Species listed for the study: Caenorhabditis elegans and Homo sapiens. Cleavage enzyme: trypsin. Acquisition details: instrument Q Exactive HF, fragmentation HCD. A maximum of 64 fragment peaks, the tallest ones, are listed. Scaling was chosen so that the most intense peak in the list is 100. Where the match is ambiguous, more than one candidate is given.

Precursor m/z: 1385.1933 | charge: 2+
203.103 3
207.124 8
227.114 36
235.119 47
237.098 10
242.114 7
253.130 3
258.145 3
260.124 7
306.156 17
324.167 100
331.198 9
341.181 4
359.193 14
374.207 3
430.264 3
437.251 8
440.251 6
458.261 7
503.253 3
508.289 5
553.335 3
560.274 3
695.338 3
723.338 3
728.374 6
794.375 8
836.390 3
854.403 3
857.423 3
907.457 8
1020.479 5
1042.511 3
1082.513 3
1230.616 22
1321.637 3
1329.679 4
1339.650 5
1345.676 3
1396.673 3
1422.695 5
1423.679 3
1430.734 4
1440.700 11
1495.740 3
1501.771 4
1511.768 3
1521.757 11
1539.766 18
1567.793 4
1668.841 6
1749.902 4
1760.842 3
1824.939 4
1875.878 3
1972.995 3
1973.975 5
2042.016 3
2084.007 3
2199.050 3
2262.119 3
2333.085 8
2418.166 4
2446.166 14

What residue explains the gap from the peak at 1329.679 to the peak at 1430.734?
The gap amounts to 101.055; the matching residue is threonine (T) at residue mass 101.048.

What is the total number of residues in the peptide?
27 residues in total.

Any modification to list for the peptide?
No, none to report.

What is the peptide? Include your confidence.
- TTGVVLDSGDGVTHTVPIYEGYALPHA	99%

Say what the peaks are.
227.114 is y2, 324.167 is y3, 437.251 is y4, 508.289 is y5, 728.374 is y7, 857.423 is y8, 1020.479 is y9, 1230.616 is y11, 1329.679 is y12, 1430.734 is y13, 1567.793 is y14, 1668.841 is y15, 1824.939 is y17, 2084.007 is y20, 1042.511 is y20²⁺, 2199.050 is y21, 203.103 is b2, 260.124 is b3, 359.193 is b4, 458.261 is b5, 1339.650 is b14, 1440.700 is b15, 1539.766 is b16, 1749.902 is b18, 2042.016 is b20, 306.156 is y3-H2O, 242.114 is b3-H2O, 341.181 is b4-H2O, 440.251 is b5-H2O, 553.335 is b6-H2O, 1321.637 is b14-H2O, 1422.695 is b15-H2O, 1521.757 is b16-H2O, 331.198 is a4, 430.264 is a5, 1511.768 is a16, 207.124 is int(PH-CO), 235.119 is int(PH), 258.145 is int(TGV), 374.207 is int(PIY), 503.253 is int(PIYE), 560.274 is int(PIYEG), 723.338 is int(PIYEGY)

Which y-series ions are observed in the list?
y2, y3, y4, y5, y7, y8, y9, y11, y12, y13, y14, y15, y17, y20 and y21.

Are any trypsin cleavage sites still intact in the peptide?
Zero.